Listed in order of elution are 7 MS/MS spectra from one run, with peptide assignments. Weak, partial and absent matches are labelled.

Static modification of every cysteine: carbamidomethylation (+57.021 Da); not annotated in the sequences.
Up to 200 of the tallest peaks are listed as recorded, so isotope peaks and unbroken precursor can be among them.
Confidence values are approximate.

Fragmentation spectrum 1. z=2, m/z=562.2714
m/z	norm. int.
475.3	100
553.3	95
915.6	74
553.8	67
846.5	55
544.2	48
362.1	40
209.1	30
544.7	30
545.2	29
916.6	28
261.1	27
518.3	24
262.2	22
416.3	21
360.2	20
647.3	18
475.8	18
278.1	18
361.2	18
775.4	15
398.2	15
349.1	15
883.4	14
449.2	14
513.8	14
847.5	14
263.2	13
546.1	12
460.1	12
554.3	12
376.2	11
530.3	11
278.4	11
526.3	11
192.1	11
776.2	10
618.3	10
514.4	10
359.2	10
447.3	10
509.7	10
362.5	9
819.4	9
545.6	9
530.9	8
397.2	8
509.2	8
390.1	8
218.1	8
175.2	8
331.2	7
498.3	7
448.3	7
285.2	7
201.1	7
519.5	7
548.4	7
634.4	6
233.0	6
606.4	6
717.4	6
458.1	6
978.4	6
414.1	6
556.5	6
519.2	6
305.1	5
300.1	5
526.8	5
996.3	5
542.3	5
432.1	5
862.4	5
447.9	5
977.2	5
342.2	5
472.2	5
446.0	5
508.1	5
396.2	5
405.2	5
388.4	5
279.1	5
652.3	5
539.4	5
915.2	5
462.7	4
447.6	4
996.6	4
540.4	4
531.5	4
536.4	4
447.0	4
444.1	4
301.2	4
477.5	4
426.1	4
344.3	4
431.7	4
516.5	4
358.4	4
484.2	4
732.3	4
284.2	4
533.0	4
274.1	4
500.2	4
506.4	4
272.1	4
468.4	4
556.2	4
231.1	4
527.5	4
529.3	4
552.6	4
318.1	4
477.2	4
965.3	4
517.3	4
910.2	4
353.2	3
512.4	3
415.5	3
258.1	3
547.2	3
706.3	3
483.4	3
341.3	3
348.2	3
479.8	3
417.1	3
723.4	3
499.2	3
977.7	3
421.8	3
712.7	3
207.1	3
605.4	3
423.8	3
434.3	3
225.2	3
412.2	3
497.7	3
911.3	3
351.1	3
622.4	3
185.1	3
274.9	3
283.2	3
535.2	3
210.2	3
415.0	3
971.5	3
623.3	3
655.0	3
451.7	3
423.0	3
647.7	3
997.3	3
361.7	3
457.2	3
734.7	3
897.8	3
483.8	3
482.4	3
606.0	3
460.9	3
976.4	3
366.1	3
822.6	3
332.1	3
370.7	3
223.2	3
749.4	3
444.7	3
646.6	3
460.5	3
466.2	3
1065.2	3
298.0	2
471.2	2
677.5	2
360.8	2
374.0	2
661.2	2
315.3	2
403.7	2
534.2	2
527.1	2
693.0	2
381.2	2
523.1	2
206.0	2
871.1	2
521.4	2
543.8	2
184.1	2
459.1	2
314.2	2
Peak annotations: 218.1 (y2 +AK), 305.1 (y3 +S), 376.2 (y4 +A), 447.3 (y5 +A), 518.3 (y6 +A), 647.3 (y7 +E), 775.4 (y8 +Q), 846.5 (y9 +A), 278.1 (b2 +YN), 349.1 (b3 +A), 477.2 (b4 +Q), 819.4 (b8), 359.2 (y4-NH3), 261.1 (b2-NH3), 460.1 (b4-NH3), 449.2 (a4), 553.3 (precursor-H2O++), 519.2 (y6 isotope), 847.5 (y9 isotope)
Ranking:
1. YNAQEAAASAK, fairly confident, 95%
Elemental formula: C47H74N14O18 | Source protein: Structural maintenance of chromosomes protein 5 (AB1Y20_013974, A0AB34IH05) | Stretches of unproven order: Y1-N2, A10-K11

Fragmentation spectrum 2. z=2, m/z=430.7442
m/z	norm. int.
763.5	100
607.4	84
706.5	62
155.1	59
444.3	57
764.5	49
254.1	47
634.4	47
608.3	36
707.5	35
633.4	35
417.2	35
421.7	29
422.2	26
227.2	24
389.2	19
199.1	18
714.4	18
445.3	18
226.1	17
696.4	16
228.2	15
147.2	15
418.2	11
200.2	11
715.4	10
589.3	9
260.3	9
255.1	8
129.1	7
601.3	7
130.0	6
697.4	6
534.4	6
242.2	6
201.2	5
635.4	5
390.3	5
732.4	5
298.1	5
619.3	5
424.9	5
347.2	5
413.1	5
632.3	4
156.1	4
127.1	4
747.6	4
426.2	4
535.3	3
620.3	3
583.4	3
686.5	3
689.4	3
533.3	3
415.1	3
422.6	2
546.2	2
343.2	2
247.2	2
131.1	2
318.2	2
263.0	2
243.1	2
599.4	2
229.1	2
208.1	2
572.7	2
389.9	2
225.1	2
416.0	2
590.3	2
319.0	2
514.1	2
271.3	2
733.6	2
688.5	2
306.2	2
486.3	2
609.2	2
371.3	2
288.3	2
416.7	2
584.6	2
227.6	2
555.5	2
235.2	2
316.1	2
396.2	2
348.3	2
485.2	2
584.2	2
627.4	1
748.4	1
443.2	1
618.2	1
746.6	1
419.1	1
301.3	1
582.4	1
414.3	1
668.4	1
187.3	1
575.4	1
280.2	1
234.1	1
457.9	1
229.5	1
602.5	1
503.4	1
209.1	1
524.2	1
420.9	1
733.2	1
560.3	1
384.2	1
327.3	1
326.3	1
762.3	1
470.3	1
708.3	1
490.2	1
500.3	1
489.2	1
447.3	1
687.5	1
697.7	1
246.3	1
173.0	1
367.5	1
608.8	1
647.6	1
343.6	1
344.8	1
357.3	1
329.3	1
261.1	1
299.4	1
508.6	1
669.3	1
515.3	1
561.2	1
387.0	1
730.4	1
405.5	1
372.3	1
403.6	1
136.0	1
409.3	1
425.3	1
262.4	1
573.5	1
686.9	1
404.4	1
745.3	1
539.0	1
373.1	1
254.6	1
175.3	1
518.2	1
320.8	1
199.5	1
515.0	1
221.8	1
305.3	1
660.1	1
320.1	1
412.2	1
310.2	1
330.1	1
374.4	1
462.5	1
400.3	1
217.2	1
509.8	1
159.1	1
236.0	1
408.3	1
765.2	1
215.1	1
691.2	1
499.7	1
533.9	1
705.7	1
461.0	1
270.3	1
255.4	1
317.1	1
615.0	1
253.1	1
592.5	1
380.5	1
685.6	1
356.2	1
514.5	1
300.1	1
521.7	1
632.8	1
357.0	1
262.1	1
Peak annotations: no ion series assigned
Ranking: none found

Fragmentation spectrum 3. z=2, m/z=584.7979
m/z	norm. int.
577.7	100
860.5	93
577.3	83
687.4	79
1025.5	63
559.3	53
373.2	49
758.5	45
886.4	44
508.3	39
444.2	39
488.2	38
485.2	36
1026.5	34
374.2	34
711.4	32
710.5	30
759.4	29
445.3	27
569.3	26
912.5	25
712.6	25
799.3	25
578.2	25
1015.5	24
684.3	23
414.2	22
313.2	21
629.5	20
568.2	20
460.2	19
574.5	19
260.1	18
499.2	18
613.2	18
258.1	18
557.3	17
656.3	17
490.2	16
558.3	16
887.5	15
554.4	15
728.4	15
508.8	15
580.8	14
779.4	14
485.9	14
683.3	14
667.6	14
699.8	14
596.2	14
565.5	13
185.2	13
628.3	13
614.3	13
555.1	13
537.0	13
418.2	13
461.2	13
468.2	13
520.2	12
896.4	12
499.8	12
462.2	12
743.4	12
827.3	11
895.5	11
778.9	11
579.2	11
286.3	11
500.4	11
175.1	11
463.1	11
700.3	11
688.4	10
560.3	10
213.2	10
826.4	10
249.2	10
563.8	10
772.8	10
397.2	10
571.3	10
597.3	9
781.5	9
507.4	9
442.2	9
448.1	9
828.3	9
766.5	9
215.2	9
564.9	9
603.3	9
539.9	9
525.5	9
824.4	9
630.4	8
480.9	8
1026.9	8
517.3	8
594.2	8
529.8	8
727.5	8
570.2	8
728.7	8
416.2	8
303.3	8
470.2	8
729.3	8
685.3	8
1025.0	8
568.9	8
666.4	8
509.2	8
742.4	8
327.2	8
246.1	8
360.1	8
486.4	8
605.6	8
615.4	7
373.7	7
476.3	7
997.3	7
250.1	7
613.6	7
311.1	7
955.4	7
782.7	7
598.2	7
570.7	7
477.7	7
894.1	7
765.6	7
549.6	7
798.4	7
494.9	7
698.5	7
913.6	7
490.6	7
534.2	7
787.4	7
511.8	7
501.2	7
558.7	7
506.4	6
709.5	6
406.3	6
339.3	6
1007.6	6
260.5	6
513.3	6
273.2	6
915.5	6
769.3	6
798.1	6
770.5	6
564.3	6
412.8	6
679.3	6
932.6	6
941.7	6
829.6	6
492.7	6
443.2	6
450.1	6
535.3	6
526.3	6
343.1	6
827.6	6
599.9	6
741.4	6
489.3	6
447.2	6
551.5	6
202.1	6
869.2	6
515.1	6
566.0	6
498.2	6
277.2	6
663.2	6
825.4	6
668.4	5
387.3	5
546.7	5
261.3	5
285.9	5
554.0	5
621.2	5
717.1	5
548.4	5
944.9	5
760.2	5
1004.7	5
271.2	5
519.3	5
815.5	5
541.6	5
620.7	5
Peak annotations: no ion series assigned
Ranking: unknown

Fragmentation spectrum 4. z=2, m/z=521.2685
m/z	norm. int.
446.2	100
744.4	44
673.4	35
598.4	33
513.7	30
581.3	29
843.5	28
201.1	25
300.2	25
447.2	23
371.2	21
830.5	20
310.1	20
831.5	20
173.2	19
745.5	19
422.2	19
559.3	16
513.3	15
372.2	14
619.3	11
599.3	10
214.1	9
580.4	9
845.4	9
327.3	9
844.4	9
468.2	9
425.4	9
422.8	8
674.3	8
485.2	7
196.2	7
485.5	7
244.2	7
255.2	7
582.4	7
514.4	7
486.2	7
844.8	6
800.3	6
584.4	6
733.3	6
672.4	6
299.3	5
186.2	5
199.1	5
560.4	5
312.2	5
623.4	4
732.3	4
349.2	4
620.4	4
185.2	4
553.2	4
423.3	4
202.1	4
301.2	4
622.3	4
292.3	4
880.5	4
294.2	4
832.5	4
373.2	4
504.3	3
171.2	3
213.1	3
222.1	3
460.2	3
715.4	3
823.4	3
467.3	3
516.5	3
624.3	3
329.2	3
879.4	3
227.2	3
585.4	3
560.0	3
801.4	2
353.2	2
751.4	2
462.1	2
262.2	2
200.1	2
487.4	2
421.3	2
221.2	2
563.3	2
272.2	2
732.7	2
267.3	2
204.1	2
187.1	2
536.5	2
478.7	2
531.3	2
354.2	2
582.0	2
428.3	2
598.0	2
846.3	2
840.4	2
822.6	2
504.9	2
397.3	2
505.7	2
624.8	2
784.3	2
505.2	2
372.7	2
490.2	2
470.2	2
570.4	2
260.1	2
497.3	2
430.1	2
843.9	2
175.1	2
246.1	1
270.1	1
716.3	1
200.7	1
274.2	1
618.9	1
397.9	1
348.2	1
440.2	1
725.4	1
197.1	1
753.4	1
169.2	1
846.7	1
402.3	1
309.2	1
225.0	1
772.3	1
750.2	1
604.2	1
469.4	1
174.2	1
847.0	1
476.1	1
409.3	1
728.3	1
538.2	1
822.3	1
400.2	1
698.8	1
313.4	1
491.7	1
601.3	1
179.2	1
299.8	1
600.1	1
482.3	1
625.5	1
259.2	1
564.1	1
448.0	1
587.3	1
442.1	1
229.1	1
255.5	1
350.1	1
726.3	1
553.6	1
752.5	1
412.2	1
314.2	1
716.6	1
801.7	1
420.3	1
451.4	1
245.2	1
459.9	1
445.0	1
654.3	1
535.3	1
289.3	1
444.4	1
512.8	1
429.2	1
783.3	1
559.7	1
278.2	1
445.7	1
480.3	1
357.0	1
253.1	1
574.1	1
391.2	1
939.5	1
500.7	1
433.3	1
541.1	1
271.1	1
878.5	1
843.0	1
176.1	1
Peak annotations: no ion series assigned
Ranking: no peptide assigned

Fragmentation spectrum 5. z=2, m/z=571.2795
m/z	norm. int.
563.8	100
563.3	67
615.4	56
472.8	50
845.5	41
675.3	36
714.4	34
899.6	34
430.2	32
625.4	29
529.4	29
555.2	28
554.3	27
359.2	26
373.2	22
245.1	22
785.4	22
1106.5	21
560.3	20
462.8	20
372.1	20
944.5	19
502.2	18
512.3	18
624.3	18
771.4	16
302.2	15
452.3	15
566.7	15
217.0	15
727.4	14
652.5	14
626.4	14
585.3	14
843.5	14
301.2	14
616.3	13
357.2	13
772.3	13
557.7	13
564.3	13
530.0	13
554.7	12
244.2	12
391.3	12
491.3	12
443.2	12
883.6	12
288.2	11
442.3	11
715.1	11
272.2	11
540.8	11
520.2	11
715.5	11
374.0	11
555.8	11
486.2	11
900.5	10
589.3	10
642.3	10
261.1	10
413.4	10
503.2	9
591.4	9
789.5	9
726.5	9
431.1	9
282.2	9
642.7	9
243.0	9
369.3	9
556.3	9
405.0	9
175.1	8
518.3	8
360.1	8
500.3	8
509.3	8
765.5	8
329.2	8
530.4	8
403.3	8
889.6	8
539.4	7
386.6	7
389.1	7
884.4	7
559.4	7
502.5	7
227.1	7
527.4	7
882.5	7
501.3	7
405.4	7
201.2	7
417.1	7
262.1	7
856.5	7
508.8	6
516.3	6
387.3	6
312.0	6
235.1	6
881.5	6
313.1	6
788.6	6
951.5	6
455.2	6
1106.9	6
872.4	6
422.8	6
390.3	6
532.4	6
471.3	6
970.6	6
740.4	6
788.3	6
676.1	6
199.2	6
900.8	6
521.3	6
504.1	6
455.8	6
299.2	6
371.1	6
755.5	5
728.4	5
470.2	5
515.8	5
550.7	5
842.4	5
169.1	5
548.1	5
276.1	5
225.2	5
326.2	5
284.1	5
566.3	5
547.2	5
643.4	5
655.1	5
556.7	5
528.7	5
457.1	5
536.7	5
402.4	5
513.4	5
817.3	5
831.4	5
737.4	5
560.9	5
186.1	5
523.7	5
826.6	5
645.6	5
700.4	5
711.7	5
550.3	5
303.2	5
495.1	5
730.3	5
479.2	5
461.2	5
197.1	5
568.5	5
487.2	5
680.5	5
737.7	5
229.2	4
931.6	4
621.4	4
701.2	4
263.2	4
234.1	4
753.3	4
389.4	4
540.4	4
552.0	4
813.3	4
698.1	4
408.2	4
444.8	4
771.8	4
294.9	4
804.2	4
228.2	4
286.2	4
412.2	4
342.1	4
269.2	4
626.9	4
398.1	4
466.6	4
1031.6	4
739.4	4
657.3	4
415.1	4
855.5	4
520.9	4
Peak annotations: 175.1 (y1 +R), 391.3 (y3 +ES), 585.3 (y5 +PP), 785.4 (y7 +SI), 899.6 (y8 +N), 243.0 (b3 +NGA), 357.2 (b4 +N), 245.1 (y2-NH3), 373.2 (y3-H2O), 225.2 (b3-H2O), 329.2 (a4), 900.5 (y8 isotope)
Ranking:
1. NGANSIPPESR, leaning, 70%

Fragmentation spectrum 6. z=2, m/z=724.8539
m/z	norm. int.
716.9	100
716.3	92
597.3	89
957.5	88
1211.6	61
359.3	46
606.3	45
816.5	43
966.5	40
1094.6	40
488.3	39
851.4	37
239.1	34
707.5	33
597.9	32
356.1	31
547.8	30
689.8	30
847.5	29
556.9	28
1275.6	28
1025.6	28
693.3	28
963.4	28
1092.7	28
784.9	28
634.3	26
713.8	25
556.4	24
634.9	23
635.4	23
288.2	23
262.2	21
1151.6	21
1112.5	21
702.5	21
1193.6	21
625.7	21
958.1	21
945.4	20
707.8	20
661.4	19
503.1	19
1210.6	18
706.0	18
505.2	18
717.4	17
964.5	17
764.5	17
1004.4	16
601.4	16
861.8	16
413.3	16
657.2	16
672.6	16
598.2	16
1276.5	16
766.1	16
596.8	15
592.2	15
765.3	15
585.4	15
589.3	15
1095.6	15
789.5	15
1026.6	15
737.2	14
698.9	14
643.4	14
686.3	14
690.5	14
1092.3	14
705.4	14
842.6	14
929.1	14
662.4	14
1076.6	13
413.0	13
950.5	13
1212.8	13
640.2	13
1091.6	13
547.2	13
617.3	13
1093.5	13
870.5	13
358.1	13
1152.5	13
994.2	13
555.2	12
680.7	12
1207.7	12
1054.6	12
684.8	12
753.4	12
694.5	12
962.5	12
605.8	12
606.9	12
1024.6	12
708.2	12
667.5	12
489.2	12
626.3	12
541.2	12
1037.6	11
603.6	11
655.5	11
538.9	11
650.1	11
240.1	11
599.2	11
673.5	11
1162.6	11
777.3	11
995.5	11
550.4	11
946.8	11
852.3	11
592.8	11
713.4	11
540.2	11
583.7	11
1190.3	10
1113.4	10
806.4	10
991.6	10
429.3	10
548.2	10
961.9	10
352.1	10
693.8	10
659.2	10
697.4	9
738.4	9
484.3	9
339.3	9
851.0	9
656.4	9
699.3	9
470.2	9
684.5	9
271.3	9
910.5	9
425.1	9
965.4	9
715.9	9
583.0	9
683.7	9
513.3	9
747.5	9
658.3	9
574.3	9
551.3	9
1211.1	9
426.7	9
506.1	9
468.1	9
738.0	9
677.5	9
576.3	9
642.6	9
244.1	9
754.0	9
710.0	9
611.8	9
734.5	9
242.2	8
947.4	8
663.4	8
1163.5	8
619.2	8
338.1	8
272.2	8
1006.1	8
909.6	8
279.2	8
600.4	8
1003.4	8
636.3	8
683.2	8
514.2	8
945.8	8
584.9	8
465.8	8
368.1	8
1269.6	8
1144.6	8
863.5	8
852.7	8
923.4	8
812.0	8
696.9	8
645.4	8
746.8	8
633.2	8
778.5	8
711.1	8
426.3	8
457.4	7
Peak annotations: no ion series assigned
Ranking: unidentified

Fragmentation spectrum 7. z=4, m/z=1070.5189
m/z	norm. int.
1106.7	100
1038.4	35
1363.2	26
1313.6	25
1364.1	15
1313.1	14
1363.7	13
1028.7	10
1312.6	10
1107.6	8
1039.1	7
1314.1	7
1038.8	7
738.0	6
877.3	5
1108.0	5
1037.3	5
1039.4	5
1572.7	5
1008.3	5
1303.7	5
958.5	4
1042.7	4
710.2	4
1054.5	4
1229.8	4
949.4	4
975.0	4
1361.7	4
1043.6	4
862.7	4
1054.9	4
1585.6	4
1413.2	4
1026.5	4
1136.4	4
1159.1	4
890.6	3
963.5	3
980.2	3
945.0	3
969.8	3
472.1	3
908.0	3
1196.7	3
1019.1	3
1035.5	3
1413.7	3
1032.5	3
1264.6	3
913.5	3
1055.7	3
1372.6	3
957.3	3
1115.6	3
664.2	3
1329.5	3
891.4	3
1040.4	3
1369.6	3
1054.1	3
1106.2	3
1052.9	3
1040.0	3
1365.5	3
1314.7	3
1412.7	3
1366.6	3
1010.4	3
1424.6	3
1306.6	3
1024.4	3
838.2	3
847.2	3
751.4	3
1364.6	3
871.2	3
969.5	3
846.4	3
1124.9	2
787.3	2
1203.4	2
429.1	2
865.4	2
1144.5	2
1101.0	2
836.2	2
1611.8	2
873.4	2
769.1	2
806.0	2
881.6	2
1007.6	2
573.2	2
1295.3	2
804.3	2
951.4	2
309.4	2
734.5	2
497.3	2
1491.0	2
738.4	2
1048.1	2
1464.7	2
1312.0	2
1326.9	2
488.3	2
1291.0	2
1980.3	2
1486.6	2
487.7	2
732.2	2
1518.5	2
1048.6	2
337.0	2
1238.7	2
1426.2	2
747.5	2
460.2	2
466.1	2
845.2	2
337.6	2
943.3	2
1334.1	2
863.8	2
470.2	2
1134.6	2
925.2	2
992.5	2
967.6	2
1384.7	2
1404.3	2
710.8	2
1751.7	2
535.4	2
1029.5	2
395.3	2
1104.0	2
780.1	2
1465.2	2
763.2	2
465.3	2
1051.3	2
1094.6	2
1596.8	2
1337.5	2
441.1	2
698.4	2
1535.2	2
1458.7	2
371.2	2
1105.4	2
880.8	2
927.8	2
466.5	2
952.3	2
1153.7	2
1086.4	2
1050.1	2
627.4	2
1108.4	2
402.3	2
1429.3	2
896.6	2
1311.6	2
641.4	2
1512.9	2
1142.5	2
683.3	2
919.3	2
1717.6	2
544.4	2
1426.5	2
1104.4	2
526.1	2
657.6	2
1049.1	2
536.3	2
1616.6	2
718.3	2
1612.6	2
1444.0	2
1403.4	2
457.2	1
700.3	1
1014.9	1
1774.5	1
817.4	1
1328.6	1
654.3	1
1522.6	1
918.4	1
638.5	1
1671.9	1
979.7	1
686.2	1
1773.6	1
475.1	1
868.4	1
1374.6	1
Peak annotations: no ion series assigned
Ranking: none found

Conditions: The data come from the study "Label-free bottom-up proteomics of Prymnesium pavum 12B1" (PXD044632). Organism of origin: Prymnesium parvum. The digesting enzyme was trypsin. Instrument = Orbitrap Fusion; fragmentation = CID. Fragment masses are of low resolution, good to about 0.5 m/z.